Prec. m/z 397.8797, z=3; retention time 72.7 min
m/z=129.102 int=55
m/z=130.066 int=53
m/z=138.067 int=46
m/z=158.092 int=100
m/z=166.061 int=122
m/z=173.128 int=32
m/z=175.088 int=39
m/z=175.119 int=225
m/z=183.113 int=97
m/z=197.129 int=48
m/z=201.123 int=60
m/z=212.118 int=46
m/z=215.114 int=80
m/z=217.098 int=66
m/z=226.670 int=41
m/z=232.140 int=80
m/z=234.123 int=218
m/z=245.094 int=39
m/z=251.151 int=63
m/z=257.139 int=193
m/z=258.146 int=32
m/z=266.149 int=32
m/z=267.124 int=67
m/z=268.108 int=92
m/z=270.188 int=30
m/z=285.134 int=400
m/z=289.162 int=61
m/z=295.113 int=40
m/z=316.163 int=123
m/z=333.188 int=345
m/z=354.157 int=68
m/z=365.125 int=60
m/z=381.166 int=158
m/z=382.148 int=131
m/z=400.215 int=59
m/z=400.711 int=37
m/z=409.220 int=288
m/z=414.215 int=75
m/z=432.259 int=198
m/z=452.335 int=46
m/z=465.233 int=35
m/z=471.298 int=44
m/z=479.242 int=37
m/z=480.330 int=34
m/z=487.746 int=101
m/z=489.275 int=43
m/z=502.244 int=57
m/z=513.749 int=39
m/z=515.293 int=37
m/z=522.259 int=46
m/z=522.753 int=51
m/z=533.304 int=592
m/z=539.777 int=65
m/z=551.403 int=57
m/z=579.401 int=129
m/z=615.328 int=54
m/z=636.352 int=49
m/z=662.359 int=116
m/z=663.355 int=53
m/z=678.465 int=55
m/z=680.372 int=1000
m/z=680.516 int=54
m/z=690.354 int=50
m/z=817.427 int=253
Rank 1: INFHFTVTGR
P(correct): 0.99
Mods: none
Backbone bonds with an ion: 8 of 9
From protein: OsmC family protein (Rmet_0408, Q1LRD2)
Residues: 91-100
Species: Cupriavidus metallidurans
Order taken from the database: N2-F3
Peak identities:
m/z=129.102 int=55 label=n/a
m/z=130.066 int=53 label=n/a
m/z=138.067 int=46 label=n/a
m/z=158.092 int=100 label=y1-NH3
m/z=166.061 int=122 label=n/a
m/z=173.128 int=32 label=internal TV-CO
m/z=175.088 int=39 label=n/a
m/z=175.119 int=225 label=y1
m/z=183.113 int=97 label=internal TV-H2O
m/z=197.129 int=48 label=n/a
m/z=201.123 int=60 label=internal TV
m/z=212.118 int=46 label=n/a
m/z=215.114 int=80 label=y2-NH3
m/z=217.098 int=66 label=n/a
m/z=226.670 int=41 label=n/a
m/z=232.140 int=80 label=y2
m/z=234.123 int=218 label=n/a
m/z=245.094 int=39 label=n/a
m/z=251.151 int=63 label=n/a
m/z=257.139 int=193 label=internal FH-CO
m/z=258.146 int=32 label=internal VTG
m/z=266.149 int=32 label=n/a
m/z=267.124 int=67 label=n/a
m/z=268.108 int=92 label=n/a
m/z=270.188 int=30 label=n/a
m/z=285.134 int=400 label=internal FH
m/z=289.162 int=61 label=n/a
m/z=295.113 int=40 label=n/a
m/z=316.163 int=123 label=y3-NH3
m/z=333.188 int=345 label=y3
m/z=354.157 int=68 label=n/a
m/z=365.125 int=60 label=n/a
m/z=381.166 int=158 label=n/a
m/z=382.148 int=131 label=n/a
m/z=400.215 int=59 label=y7-H2O++
m/z=400.711 int=37 label=n/a
m/z=409.220 int=288 label=y7++
m/z=414.215 int=75 label=n/a
m/z=432.259 int=198 label=y4
m/z=452.335 int=46 label=n/a
m/z=465.233 int=35 label=n/a
m/z=471.298 int=44 label=n/a
m/z=479.242 int=37 label=n/a
m/z=480.330 int=34 label=n/a
m/z=487.746 int=101 label=n/a
m/z=489.275 int=43 label=n/a
m/z=502.244 int=57 label=n/a
m/z=513.749 int=39 label=n/a
m/z=515.293 int=37 label=y5-H2O
m/z=522.259 int=46 label=n/a
m/z=522.753 int=51 label=n/a
m/z=533.304 int=592 label=y5
m/z=539.777 int=65 label=y9++
m/z=551.403 int=57 label=n/a
m/z=579.401 int=129 label=n/a
m/z=615.328 int=54 label=n/a
m/z=636.352 int=49 label=n/a
m/z=662.359 int=116 label=y6-H2O
m/z=663.355 int=53 label=n/a
m/z=678.465 int=55 label=n/a
m/z=680.372 int=1000 label=y6
m/z=680.516 int=54 label=n/a
m/z=690.354 int=50 label=n/a
m/z=817.427 int=253 label=y7

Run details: The sample analysed here came from Cupriavidus metallidurans CH34. The sample: medium: Tris-buffered mineral salt medium with sodium gluconate. Protease: trypsin. The mass spectrometer used was Orbitrap Exploris 480, with HCD as the fragmentation method.